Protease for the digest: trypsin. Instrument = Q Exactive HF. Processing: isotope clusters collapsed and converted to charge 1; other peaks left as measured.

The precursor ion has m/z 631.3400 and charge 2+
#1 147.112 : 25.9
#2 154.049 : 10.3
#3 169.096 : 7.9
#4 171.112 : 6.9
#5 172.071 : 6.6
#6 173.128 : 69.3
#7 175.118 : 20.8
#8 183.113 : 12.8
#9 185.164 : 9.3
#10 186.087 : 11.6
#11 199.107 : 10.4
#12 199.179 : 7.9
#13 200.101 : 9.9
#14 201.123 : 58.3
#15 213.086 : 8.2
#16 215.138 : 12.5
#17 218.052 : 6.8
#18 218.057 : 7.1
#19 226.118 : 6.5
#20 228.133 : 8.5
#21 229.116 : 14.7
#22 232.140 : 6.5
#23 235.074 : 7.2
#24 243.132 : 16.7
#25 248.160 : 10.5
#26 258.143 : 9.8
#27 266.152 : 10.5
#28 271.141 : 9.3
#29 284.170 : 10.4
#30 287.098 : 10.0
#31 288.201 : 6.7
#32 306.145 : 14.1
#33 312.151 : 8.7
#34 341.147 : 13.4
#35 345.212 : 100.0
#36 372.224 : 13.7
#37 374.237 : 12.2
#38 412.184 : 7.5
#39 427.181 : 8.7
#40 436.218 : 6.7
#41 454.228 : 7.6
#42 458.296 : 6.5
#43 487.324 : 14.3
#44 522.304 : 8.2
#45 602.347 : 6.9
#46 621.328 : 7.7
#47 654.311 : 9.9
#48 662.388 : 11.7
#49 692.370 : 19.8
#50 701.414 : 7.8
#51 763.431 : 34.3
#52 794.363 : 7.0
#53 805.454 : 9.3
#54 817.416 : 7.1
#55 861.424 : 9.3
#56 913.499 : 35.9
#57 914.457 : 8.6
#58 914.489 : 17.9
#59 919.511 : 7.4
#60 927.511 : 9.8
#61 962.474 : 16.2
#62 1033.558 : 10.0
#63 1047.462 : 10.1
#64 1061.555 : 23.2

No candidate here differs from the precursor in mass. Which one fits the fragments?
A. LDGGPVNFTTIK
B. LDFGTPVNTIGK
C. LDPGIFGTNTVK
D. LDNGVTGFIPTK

Candidate D: LDNGVTGFIPTK. A count of matched b and y ions gives 4 for A, 3 for B, 3 for C and 9 for D.

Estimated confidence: near certain
Annotated peaks:
- 147.11: y1
- 248.16: y2
- 345.21: y3
- 458.30: y4
- 662.39: y6
- 763.43: y7
- 919.51: y9
- 1033.56: y10
- 229.12: b2
- 201.12: a2
- 258.14: int(GVT)
- 271.14: int(NGV)
- 287.10: int(DNG)
- 306.15: int(TGF)